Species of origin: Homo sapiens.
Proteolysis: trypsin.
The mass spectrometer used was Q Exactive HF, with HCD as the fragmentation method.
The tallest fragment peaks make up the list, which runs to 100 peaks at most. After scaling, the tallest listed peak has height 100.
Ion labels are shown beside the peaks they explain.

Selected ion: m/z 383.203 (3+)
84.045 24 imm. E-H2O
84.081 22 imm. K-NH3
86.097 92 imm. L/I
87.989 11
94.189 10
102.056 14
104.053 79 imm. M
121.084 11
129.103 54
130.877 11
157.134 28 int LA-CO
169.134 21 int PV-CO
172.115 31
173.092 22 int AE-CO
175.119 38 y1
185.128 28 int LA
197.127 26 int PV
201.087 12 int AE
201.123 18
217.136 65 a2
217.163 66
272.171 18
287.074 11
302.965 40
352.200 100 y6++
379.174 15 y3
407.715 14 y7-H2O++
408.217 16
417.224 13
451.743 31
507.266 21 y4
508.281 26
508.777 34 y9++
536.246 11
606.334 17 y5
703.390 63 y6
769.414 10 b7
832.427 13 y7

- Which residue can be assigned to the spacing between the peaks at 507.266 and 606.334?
  It works out to 99.068, which fits valine (V) (residue mass 99.068).

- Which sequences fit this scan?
  1) MLAEPVKTCR: near certain

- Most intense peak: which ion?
  m/z 352.200 is labelled y6++, which refers to the last 6 residues (PVKTCR), charge 2+.

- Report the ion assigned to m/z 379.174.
  m/z 379.174 is y3: the last 3 residues (TCR), charge 1+.

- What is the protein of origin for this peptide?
  Methylcytosine dioxygenase TET2 (TET2, Q6N021), residues 1456 to 1465.

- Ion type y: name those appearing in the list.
  y1, y3, y4, y5, y6, y7 and y9.